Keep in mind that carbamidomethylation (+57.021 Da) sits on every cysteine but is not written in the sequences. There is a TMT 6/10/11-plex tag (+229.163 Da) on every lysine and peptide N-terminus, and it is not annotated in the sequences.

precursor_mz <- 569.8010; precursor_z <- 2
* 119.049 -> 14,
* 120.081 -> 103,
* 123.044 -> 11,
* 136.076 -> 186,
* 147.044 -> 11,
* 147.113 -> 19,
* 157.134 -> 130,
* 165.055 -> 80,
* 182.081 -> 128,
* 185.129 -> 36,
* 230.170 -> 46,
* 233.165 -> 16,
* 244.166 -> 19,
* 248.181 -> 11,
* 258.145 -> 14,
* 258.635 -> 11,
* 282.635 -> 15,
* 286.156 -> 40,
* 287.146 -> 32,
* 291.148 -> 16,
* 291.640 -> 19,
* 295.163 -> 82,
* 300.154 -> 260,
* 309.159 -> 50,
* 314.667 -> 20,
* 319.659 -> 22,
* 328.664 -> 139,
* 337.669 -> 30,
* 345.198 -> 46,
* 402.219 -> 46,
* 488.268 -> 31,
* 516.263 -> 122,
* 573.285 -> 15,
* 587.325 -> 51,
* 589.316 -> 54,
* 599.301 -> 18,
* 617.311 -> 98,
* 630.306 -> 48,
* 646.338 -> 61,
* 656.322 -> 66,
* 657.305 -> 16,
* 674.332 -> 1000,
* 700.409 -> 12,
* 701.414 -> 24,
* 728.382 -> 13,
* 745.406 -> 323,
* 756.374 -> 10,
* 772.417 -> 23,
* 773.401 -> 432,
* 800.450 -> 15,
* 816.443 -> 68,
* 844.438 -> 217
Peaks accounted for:
imm Y: 136.076
int(AL-CO): 157.134
y1: 182.081
int(AL): 185.129
tag ion: 230.170
int(TGV): 258.145
y2: 295.163
b1: 345.198
b2: 402.219
a3: 488.268
b3: 516.263
a4: 589.316
b4-H2O: 599.301
b4: 617.311
a5: 646.338
b5-H2O: 656.322
b5-NH3: 657.305
b5: 674.332
a6: 745.406
b6-NH3: 756.374
b6: 773.401
a7: 816.443
b7: 844.438
Sequence: DGNTGVALY (confident)
Modifications: only the fixed ones
Calculated mass: 1137.5869 Da
Share of listed intensity explained: 74%
Backbone bonds with an ion: 8 of 8
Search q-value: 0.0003
Neutral mass: 1137.587 Da
Residues whose order the peaks leave open: none

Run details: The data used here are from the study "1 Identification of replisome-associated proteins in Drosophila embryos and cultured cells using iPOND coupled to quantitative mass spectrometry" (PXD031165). The sample comes from Drosophila melanogaster. Conditions of this sample: extract: iPOND streptavidin pull-down of EdU-labelled nascent chromatin; multiplexed conditions: EdU pulse and thymidine chase replicates. Protein cleavage by trypsin. The peptide ions were fragmented by HCD.